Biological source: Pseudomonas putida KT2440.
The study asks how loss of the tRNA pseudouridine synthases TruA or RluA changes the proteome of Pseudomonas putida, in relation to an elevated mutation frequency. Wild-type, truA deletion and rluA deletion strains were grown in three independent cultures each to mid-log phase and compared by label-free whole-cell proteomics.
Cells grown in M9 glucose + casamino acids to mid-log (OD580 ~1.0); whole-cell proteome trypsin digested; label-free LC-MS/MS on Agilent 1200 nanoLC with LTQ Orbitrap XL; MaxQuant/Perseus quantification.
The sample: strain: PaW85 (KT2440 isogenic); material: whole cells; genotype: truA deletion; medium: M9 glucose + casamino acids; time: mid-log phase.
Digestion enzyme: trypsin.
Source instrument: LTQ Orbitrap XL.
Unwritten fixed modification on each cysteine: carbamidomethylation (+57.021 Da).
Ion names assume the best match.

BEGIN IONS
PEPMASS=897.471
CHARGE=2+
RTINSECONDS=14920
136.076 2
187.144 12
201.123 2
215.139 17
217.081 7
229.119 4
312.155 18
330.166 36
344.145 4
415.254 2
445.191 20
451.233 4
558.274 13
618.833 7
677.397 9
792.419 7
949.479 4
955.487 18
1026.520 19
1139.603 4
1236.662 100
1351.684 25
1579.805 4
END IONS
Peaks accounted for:
451.233: y3 +FER
677.397: y5 +LL
792.419: y6 +D
955.487: y7 +Y
1026.520: y8 +A
1139.603: y9 +L
1236.662: y10 +P
618.833: y10++
1351.684: y11 +D
1579.805: y13 +DL
215.139: b2 +IT
330.166: b3 +D
558.274: b5 +LD
312.155: b3-H2O
187.144: a2
201.123: int. DL-CO
217.081: int. TD
229.119: int. DL
344.145: int. DLD
445.191: int. TDLD
136.076: Y immonium
Interpretation: ITDLDPLAYDLLFER
Certainty: confident, 99%
Modified residues: none | Calculated mass: 1792.9247 Da | Share of listed intensity explained: 98% | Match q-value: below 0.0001 | From protein: DNA polymerase III subunit alpha (dnaEA, Q88MG5) | Neutral mass: 1792.927 Da